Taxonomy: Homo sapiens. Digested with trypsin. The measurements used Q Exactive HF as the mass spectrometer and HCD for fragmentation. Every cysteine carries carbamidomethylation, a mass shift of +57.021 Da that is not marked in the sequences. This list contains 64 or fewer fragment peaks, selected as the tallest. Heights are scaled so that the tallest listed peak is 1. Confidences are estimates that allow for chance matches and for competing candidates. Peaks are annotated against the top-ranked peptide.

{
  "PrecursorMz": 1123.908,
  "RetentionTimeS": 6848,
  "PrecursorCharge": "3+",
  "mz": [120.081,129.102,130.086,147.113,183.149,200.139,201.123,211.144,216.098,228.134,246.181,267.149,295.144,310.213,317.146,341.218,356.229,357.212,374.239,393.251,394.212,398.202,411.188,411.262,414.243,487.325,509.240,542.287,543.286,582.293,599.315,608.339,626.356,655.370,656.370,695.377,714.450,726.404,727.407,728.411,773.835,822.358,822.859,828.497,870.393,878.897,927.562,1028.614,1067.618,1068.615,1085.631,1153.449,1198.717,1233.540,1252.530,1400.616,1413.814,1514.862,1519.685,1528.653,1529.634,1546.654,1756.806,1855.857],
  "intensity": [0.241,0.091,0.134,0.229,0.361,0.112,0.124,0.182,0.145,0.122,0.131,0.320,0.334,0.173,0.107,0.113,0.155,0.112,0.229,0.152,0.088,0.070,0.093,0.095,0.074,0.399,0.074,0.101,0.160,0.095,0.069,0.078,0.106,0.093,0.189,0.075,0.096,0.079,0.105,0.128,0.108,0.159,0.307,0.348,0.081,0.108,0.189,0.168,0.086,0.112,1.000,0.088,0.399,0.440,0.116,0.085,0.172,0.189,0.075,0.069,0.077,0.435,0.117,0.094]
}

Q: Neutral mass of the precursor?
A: (m/z − 1.00728) × 3 = 3368.702 Da.

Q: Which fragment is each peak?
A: 147.113 [y1 +K]; 246.181 [y2 +V]; 374.239 [y3 +Q]; 487.325 [y4 +I]; 714.450 [y6 +NI]; 828.497 [y7 +N]; 927.562 [y8 +V]; 1028.614 [y9 +T]; 1085.631 [y10 +G]; 1198.717 [y11 +L]; 1413.814 [y13 +SQ]; 1514.862 [y14 +T]; 295.144 [b2 +FF]; 394.212 [b3 +V]; 509.240 [b4 +D]; 1233.540 [b10]; 1546.654 [b13 +PSE]; 773.835 [b13^2+]; 822.358 [b14^2+ +P]; 1756.806 [b15 +I]; 878.897 [b15^2+]; 1855.857 [b16 +V]; 129.102 [y1-H2O]; 130.086 [y1-NH3]; 356.229 [y3-H2O]; 357.212 [y3-NH3]; 1067.618 [y10-H2O]; 1068.615 [y10-NH3]; 655.370 [y12-NH3^2+]; 1528.653 [b13-H2O]; 1529.634 [b13-NH3]; 870.393 [b15-NH3^2+]; 267.149 [a2]; 183.149 [int(PI-CO)]; 200.139 [int(NI-CO)]; 201.123 [int(VT)]; 211.144 [int(PI)]; 216.098 [int(SQ)]; 228.134 [int(NI)]; 310.213 [int(PIV)]; 317.146 [int(TSQ)]; 341.218 [int(NII)]; 411.188 [int(PSEP)]; 411.262 [int(PIVT)]; 120.081 [imm(F)]; 822.859 [b14^2+ M+1]

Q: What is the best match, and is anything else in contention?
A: FFVDGQWTHDPSEPIVTSQLGTVNNIIQVK
Certainty: 99%
Also possible: n/a

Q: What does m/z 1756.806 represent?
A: That peak, m/z 1756.806, is b15: the first 15 residues (FFVDGQWTHDPSEPI), charge 1+.

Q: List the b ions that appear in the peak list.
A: b2, b3, b4, b10, b13, b14, b15 and b16.